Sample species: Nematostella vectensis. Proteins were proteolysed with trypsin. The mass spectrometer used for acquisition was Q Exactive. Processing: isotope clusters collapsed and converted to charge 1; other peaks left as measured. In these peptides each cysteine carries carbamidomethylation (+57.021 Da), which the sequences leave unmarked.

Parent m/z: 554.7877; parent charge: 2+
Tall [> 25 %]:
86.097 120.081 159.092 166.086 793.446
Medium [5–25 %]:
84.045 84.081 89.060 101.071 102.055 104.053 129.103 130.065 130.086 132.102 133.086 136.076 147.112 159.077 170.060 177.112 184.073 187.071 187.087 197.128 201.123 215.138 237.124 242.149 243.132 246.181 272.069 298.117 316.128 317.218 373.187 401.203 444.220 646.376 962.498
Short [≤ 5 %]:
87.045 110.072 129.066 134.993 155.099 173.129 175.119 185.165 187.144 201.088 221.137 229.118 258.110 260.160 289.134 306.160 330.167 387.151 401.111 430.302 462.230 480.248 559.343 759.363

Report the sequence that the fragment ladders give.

With a charge of 2+, the precursor at m/z 554.7877 amounts to 1107.561 Da as a neutral molecule.

y series, reading in from the C-terminus, initial value water plus a proton (19.018):
y1 147.112: +128.094 = K
y2 246.181: +99.069 = V
y3 317.218: +71.037 = A
y4 430.302: +113.084 = L/I
y5 559.343: +129.041 = E
y6 646.376: +87.033 = S
y7 793.446: +147.070 = F
Mass difference, last y ion to MH+: 315.12 = tentatively E + W, order unknown

That gives {315.12}FSELAVK; these steps do not settle the rest. L is written for L/I.

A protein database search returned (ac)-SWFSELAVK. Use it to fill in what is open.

Gap 315.12 -> (ac)-SW (315.122)
The whole peptide comes to 1107.560 Da, against 1107.561 measured.

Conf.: 99%
Explained peaks: 86.097 = immonium L/I, 159.092 = immonium W, 120.081 = immonium F, 793.446 = y7, 646.376 = y6, 298.117 = b2-H2O, 147.112 = y1, 129.103 = y1-H2O, 84.045 = immonium E-H2O, 243.132 = internal EL, 84.081 = immonium K-NH3, 401.203 = internal SELA, 130.086 = y1-NH3, 246.181 = y2, 962.498 = y8-NH3, 316.128 = b2, 215.138 = internal EL-CO, 102.055 = a1, 317.218 = y3, 430.302 = y4, 559.343 = y5, 330.167 = internal SEL